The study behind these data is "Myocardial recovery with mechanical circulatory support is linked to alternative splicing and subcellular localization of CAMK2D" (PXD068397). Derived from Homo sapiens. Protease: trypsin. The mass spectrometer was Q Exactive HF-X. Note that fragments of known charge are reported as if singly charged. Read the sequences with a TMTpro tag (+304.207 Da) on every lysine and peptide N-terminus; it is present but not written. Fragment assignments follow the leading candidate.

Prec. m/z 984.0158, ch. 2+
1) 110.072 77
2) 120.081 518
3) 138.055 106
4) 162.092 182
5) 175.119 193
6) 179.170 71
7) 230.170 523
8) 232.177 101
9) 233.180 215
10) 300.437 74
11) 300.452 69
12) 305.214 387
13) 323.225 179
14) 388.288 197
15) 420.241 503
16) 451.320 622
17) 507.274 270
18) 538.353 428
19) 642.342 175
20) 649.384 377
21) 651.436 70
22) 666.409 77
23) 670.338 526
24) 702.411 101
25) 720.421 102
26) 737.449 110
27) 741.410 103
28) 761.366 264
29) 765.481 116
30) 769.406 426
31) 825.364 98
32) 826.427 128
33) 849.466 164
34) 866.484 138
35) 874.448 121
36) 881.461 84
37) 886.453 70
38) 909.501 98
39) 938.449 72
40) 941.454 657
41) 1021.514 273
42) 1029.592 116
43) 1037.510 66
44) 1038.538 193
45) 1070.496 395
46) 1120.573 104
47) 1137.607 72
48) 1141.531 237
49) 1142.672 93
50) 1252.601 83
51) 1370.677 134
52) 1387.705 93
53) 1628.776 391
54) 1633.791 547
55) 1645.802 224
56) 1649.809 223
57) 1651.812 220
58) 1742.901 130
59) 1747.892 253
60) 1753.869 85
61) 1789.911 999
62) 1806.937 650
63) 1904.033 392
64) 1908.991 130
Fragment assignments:
451.320  y1
538.353  y2
305.214  whole tag
761.366  b4-CH4SO
874.448  b5-CH4SO
1029.592  y6
765.481  y4
825.364  b4
1142.672  y7
1252.601  b8-CH4SO
938.449  b5
651.436  y3
1037.510  b6-CH4SO
Ranked matches:
#1 M(ox)EEDIYTNLSK, 0.90
Molecular formula: C73[13C]14H141N15[15N]4O29S | Theoretical neutral mass: 1966.0214 Da | Precursor error: -2.2 ppm | Cleavages seen: 6 of 10 | From protein: Nesprin-2 (SYNE2, Q8WXH0) | Location: 3367-3377 | Taxon: Homo sapiens | Measured neutral mass: 1966.017 Da | Stretches of unproven order: M1-D4, Y6-T7